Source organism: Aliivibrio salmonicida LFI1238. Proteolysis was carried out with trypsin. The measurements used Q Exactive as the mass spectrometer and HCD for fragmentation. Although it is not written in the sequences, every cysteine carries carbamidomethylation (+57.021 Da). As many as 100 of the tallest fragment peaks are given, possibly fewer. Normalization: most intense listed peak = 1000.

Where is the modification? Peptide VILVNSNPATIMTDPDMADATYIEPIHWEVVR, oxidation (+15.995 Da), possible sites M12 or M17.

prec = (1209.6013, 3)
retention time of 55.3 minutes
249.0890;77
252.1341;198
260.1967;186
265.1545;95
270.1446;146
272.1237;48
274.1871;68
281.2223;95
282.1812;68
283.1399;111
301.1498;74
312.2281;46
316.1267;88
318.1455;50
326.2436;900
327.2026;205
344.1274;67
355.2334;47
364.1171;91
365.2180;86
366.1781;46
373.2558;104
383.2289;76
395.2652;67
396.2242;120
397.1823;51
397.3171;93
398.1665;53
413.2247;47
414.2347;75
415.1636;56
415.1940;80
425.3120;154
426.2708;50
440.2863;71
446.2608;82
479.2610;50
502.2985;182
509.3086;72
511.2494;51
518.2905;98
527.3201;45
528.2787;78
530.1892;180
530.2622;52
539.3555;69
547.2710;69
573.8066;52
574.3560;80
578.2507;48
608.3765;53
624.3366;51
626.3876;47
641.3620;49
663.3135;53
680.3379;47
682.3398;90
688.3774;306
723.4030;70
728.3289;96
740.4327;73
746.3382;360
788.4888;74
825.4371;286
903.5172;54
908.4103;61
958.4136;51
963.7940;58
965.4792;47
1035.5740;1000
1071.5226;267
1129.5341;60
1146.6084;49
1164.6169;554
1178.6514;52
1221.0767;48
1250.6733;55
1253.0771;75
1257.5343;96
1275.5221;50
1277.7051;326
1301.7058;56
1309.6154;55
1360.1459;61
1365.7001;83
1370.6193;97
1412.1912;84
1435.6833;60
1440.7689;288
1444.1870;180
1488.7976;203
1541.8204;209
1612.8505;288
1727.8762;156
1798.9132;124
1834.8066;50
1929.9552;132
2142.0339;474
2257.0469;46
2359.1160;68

Ion evidence (y18^2+ at 1071.5226, y16 at 1929.9552 and y18 at 2142.0339) fits M12, not M17. M12 carries the modification: VILVNSNPATIM[+15.9949]TDPDMADATYIEPIHWEVVR.

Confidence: 99%
Matched peaks:
- 274.19: y2
- 373.26: y3
- 502.30: y4
- 688.38: y5
- 825.44: y6
- 413.22: y6^2+
- 1035.57: y8
- 518.29: y8^2+
- 1164.62: y9
- 1277.71: y10
- 1440.77: y11
- 1541.82: y12
- 1612.85: y13
- 1727.88: y14
- 1798.91: y15
- 1929.96: y16
- 965.48: y16^2+
- 2142.03: y18
- 1071.52: y18^2+
- 2257.05: y19
- 1253.08: y21^2+
- 1309.62: y22^2+
- 1360.15: y23^2+
- 1444.19: y25^2+
- 326.24: b3
- 425.31: b4
- 539.36: b5
- 626.39: b6
- 740.43: b7
- 1146.61: y9-18
- 573.81: y9-18^2+
- 1221.08: y21-64^2+
- 1412.19: y25-64^2+
- 1435.68: y25-17^2+
- 608.38: b6-18
- 723.40: b7-17
- 397.32: a4
- 249.09: int. M[+15.9949]T
- 252.13: int. PAT-18
- 270.14: int. PAT
- 283.14: int. NPA
- 301.15: int. VNS
- 316.13: int. WE
- 327.20: int. LVN
- 344.13: int. PDM
- 364.12: int. M[+15.9949]TD
- 383.23: int. PATI
- 414.23: int. LVNS
- 415.16: int. PDMA
- 415.19: int. VNSN
- 440.29: int. ILVN
- 530.19: int. PDMAD
- 530.26: int. PATIM[+15.9949]